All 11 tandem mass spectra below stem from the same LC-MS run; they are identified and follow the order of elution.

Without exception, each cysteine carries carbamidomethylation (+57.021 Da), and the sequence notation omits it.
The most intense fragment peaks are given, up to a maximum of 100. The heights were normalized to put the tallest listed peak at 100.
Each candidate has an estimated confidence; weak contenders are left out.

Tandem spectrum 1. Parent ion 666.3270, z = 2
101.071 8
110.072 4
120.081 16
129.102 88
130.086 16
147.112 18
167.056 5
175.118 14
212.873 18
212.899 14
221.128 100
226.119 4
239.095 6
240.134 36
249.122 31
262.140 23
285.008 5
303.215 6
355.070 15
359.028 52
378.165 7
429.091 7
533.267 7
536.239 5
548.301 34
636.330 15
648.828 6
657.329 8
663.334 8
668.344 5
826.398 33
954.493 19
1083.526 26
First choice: TFEKYDTGKDK
How sure: 99%
Mods: none | Mass error: -0.8 ppm | Share of listed intensity explained: 66%
Fragment ions: imm(F) (120.08); y1-H2O (129.10); y1-NH3 (130.09); y1 (147.11); a2 (221.13); b2 (249.12); y2 (262.14); b3 (378.17); y9-H2O++ (533.27); y5 (548.30); parent-H2O++ (657.33); y6 (663.33); y7 (826.40); y8 (954.49); y9 (1083.53)

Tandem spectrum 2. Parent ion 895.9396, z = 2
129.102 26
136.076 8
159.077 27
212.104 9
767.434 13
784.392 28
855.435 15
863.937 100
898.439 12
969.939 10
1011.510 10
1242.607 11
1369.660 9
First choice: VREQVGDNITEQQM(ox)K
How sure: 90%
Mods: oxidation on M14 | Mass error: +1.0 ppm | Share of listed intensity explained: 66%
Fragment ions: y1-H2O (129.10); b7 (784.39); parent-CH4SO++ (863.94); b8 (898.44); b9 (1011.51); b12 (1369.66)

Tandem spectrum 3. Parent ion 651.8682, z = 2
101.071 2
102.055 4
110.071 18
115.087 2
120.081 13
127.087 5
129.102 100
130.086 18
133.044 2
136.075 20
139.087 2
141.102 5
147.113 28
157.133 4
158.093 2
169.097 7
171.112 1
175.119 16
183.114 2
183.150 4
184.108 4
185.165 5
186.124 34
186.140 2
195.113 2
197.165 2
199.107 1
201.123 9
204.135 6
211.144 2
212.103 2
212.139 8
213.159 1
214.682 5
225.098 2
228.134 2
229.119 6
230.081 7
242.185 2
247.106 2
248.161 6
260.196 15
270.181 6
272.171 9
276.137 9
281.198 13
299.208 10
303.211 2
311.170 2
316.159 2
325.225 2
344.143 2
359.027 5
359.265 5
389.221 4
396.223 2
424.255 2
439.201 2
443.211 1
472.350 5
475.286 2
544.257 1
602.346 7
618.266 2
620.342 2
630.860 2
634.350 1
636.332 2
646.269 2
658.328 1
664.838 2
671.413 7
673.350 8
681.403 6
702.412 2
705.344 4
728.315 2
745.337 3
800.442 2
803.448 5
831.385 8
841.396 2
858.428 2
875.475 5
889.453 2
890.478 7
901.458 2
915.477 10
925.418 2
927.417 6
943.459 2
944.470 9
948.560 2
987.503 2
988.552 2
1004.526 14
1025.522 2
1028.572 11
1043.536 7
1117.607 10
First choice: GKLNSTDDIVIK
How sure: 99%
Mods: none | Mass error: +2.1 ppm | Share of listed intensity explained: 48%
Fragment ions: y1-H2O (129.10); y1-NH3 (130.09); y1 (147.11); b2-NH3 (169.10); b2 (186.12); y2-H2O (242.19); y2 (260.20); b3-H2O (281.20); b3 (299.21); int. DDI (344.14); y3 (359.27); b4-NH3 (396.22); int. DDIV (443.21); y4 (472.35); y7 (803.45); b8 (831.39); y8 (890.48); b9 (944.47); y9-NH3 (987.50); y9 (1004.53); b10-H2O (1025.52); b10 (1043.54); y10 (1117.61)
Looks chimeric with: M(ox)KLDEPVNLTK (2+), giving y2 (248.16); b2 (276.14); b3 (389.22); y4 (475.29); y8 (915.48); b8 (943.46)

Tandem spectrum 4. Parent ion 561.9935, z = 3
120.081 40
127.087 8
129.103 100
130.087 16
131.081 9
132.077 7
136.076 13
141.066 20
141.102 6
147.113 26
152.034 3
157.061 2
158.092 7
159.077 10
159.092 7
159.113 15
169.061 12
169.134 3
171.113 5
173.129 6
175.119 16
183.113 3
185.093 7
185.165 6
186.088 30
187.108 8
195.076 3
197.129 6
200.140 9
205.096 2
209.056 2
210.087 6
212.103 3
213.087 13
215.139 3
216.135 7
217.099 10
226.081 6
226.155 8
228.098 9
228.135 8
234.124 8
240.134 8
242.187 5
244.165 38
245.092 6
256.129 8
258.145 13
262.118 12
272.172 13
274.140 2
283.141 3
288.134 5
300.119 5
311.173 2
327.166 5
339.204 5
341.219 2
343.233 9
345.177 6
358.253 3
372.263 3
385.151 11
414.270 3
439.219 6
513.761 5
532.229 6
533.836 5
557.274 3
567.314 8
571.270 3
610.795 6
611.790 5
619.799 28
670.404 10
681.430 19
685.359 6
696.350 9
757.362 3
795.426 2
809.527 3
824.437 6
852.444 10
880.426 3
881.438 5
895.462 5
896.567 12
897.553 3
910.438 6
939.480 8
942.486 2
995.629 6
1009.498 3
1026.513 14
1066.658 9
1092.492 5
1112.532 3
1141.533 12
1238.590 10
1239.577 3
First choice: ASSVSSVAVSKPAVAPVK
How sure: 90%
Close rivals: ASSVSSVAVSKPAVAVPK, probability 5%
The peaks leave doubt about the order of one residue pair.
Mods: none | Mass error: +1.2 ppm | Share of listed intensity explained: 31%
Fragment ions (top candidate): y1-H2O (129.10); y1-NH3 (130.09); a2 (131.08); b2-H2O (141.07); y1 (147.11); b2 (159.08); b3-H2O (228.10); b4-H2O (327.17); y7++ (341.22); y3 (343.23); b4 (345.18); y4 (414.27); y11++ (533.84); y14++ (670.40); y7 (681.43); y8 (809.53); y9 (896.57); y10 (995.63); y11 (1066.66)

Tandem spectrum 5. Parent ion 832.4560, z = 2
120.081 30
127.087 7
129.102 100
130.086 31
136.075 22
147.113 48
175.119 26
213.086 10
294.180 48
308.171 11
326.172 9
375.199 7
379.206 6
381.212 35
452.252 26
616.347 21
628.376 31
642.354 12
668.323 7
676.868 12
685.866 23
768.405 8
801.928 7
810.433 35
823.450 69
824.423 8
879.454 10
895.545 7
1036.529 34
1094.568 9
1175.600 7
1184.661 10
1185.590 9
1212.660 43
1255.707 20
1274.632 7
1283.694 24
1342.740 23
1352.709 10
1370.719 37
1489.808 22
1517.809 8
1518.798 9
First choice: (ac)-TSIKRPGLTSEASFK
How sure: 99%
Mods: acetylation on the N-terminus | Mass error: +2.0 ppm | Share of listed intensity explained: 76%
Fragment ions: imm(F) (120.08); y1-H2O (129.10); y1-NH3 (130.09); y1 (147.11); b2-H2O (213.09); y2 (294.18); b3-H2O (326.17); y3 (381.21); y4 (452.25); b5 (628.38); b12++ (642.35); y6 (668.32); b13-H2O++ (676.87); b13++ (685.87); parent-H2O++ (823.45); b8 (895.55); y10 (1036.53); y11-NH3 (1175.60); a11 (1184.66); b11 (1212.66); a12 (1255.71); b12 (1283.69); b13-H2O (1352.71); b13 (1370.72); a14 (1489.81); b14 (1517.81)

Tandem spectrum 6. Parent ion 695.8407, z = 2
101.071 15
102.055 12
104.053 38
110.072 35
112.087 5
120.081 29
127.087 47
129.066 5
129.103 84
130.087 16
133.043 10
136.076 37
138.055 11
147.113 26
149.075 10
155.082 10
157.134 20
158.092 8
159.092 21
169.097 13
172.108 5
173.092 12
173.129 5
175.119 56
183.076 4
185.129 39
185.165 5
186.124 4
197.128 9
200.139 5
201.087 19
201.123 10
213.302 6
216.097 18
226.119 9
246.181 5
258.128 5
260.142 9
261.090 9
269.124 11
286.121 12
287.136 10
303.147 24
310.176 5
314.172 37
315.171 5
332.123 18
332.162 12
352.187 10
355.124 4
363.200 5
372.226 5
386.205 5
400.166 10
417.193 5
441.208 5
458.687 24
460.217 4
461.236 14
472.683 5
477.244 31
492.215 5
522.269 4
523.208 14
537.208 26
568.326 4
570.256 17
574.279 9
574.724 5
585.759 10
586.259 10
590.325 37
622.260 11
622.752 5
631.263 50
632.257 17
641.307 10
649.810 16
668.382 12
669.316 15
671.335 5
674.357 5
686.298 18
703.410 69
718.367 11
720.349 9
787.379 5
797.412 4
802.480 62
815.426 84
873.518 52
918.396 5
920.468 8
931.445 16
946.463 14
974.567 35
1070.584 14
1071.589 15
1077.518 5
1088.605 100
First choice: IAEMMPGASGAEVK
How sure: 99%
Mods: none | Mass error: +2.6 ppm | Share of listed intensity explained: 22%
Fragment ions: imm(E) (102.06); imm(M) (104.05); y1-H2O (129.10); y1-NH3 (130.09); y1 (147.11); a2 (157.13); b2 (185.13); y2 (246.18); b3 (314.17); y8 (718.37); y9-H2O (797.41); y9 (815.43); y10 (946.46); y11 (1077.52)

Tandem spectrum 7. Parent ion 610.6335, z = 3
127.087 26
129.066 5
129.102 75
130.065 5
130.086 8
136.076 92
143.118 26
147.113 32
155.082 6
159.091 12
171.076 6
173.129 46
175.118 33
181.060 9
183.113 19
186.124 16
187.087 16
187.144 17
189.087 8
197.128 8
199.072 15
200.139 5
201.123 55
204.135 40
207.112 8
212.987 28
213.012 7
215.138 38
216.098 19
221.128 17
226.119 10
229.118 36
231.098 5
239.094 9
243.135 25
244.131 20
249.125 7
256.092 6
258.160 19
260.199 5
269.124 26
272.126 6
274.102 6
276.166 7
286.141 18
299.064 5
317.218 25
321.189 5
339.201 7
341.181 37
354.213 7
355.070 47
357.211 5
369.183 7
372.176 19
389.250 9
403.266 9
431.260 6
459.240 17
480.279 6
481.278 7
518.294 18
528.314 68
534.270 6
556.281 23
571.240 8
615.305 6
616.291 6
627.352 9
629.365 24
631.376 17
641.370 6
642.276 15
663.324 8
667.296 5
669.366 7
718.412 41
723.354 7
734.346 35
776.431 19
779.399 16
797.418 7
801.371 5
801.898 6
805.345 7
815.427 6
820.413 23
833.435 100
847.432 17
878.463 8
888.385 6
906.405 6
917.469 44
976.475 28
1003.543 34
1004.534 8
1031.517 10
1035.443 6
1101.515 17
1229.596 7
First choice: IDGVTDKDETEFYLGK
How sure: 99%
Mods: none | Mass error: +3.1 ppm | Share of listed intensity explained: 25%
Fragment ions: y1-H2O (129.10); y1-NH3 (130.09); imm(Y) (136.08); y1 (147.11); y2-H2O (186.12); a2 (201.12); y2 (204.14); b2 (229.12); int. DGV (272.13); b3 (286.14); y3 (317.22); y4 (480.28); y10++ (615.31); y5 (627.35); b12-NH3++ (667.30); y12++ (723.35); y9 (1101.52); y10 (1229.60)

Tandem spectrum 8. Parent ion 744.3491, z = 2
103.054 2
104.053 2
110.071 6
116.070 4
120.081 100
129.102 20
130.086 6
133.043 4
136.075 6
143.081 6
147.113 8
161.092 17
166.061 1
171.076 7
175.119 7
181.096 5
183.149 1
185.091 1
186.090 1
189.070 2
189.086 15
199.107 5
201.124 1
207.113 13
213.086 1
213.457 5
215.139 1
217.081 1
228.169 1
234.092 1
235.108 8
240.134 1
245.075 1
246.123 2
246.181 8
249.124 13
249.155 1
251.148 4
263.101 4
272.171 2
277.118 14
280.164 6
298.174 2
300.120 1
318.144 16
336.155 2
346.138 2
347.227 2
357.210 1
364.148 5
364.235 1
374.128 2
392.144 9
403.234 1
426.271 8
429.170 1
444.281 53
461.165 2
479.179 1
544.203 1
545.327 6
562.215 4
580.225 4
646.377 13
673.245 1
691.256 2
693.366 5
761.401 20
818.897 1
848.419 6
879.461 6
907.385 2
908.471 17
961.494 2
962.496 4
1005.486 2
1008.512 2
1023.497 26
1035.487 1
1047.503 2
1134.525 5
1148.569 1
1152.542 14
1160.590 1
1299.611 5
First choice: TSFEDFDTTPTVK
How sure: 99%
Mods: none | Mass error: +0.6 ppm | Share of listed intensity explained: 81%
Fragment ions: imm(F) (120.08); y1-H2O (129.10); y1-NH3 (130.09); y1 (147.11); a2 (161.09); b2-H2O (171.08); int. TP-H2O (181.10); b2 (189.09); int. TP (199.11); int. TV (201.12); int. SF-CO (207.11); int. DT (217.08); y2-H2O (228.17); int. SF (235.11); int. ED (245.08); y2 (246.18); int. FE-CO (249.12); int. DF (263.10); int. FE (277.12); int. PTV-H2O (280.16); int. PTV (298.17); b3-H2O (318.14); b3 (336.16); int. SFE-H2O (346.14); y3 (347.23); int. SFE (364.15); int. FED (392.14); y4-H2O (426.27); y4 (444.28); int. SFED (479.18); y5 (545.33); b5-H2O (562.22); b5 (580.23); y6 (646.38); y7 (761.40); y8 (908.47); y9-H2O (1005.49); y9 (1023.50); y10-H2O (1134.53); y10 (1152.54); y11 (1299.61)

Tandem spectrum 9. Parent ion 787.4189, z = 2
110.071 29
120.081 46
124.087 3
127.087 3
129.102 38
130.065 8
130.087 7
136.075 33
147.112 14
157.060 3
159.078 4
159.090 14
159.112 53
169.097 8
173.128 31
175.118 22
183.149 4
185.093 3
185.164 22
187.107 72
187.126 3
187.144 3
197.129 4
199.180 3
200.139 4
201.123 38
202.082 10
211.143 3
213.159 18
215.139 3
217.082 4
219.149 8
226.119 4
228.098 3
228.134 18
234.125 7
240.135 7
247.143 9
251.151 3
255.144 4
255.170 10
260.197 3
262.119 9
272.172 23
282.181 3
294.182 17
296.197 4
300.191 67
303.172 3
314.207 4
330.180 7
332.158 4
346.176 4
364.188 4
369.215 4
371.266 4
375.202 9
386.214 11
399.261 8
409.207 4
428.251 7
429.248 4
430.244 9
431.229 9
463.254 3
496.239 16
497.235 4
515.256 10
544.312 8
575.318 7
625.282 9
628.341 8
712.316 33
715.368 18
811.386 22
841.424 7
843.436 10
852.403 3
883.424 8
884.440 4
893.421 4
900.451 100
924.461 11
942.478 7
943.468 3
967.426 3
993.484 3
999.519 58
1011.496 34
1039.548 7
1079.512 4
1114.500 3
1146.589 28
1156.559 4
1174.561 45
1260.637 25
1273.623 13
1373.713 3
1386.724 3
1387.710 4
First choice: SLLNFVGQSLENPR
How sure: 99%
Mods: none | Mass error: -1.8 ppm | Share of listed intensity explained: 36%
Fragment ions: imm(F) (120.08); a2 (173.13); y1 (175.12); b2 (201.12); y2-NH3 (255.14); y2 (272.17); b3-H2O (296.20); b3 (314.21); int. LNF (375.20); y3 (386.21); b4 (428.25); y4 (515.26); b5 (575.32); y5 (628.34); y6 (715.37); y7 (843.44); y8-NH3 (883.42); y8 (900.45); y9 (999.52); y10 (1146.59); y11 (1260.64); y12 (1373.71)

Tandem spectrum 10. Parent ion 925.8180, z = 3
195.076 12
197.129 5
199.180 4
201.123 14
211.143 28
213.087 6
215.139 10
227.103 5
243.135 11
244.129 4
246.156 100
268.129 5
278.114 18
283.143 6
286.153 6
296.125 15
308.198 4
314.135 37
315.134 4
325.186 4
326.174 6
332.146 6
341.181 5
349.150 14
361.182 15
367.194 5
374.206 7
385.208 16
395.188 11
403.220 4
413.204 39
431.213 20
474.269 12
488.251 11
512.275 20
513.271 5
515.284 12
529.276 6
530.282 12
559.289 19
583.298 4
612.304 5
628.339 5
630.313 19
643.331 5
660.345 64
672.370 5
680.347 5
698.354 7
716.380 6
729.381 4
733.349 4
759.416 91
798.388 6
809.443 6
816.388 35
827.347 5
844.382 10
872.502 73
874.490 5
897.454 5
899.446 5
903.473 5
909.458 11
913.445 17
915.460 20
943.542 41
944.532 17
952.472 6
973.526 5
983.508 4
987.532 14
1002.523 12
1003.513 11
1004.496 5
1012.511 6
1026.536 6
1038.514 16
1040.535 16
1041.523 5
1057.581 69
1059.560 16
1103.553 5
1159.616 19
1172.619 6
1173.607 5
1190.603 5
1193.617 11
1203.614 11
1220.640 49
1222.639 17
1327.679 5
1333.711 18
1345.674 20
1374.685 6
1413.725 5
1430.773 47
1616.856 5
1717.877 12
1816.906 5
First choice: ETTVVWDKVTGEPLYNAIVWLDAR
How sure: 99%
Mods: none | Mass error: +1.5 ppm | Share of listed intensity explained: 68%
Fragment ions: int. TV (201.12); int. PL (211.14); b2-H2O (213.09); int. EP (227.10); int. DK (244.13); y2 (246.16); int. YN (278.11); int. VW (286.15); b3-H2O (314.14); b3 (332.15); int. YNA (349.15); y3 (361.18); int. PLY (374.21); a4 (403.22); b4-H2O (413.20); b4 (431.21); y4 (474.27); int. PLYN (488.25); b5-H2O (512.28); int. VWDK (529.28); b5 (530.28); int. PLYNA (559.29); y5-NH3 (643.33); y5 (660.35); int. PLYNAI (672.37); b6-H2O (698.35); y6 (759.42); y7 (872.50); y8 (943.54); b17++ (952.47); b9-H2O (1040.54); b9-NH3 (1041.52); y9 (1057.58); b10 (1159.62); y10-NH3 (1203.61); y10 (1220.64); y21++ (1222.64); b12-H2O (1327.68); y11 (1333.71); b12 (1345.67); y12-NH3 (1413.73); y12 (1430.77); y14 (1616.86); y15 (1717.88)

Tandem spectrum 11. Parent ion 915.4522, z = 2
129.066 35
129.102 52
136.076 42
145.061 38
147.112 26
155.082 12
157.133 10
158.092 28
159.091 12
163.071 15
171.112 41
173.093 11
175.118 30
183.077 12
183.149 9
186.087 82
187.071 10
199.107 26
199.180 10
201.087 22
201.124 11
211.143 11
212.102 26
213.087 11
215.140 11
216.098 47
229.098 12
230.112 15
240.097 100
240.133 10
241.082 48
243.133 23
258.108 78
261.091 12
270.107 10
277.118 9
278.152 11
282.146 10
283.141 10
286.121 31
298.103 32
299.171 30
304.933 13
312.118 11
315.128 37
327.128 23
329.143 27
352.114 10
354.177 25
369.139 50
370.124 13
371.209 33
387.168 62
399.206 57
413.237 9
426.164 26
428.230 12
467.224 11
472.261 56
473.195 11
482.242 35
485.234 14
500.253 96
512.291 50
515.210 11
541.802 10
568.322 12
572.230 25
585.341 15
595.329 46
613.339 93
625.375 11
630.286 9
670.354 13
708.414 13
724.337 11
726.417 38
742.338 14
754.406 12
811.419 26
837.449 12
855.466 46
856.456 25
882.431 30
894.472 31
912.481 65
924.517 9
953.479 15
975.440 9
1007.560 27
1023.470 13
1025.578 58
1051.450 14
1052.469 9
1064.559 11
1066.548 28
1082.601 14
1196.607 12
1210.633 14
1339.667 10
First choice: TPMGIILEGLGQEQEAGS
How sure: 99%
Mods: none | Mass error: +1.2 ppm | Share of listed intensity explained: 53%
Fragment ions: y2-H2O (145.06); y2 (163.07); a2 (171.11); b2 (199.11); y3-H2O (216.10); int. EAG-H2O (240.10); int. EAG (258.11); int. PMG (286.12); int. LGQ (299.17); int. GQE (315.13); int. QEA (329.14); b4 (387.17); int. PMGI (399.21); int. ILEG (413.24); a5 (472.26); y5-H2O (473.20); b5-H2O (482.24); b5 (500.25); int. PMGII (512.29); int. QEQE (515.21); a6 (585.34); b6-H2O (595.33); b6 (613.34); int. PMGIIL (625.38); b7-H2O (708.41); b7 (726.42); b8-H2O (837.45); b8 (855.47); b9-H2O (894.47); b9 (912.48); y10 (975.44); b10-H2O (1007.56); b10 (1025.58); b11 (1082.60); b12 (1210.63); b13 (1339.67)

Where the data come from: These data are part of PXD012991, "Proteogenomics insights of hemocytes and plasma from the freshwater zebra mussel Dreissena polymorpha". Sampled organism(s): Dreissena polymorpha. Enzyme: trypsin. Acquisition instrument: Q Exactive.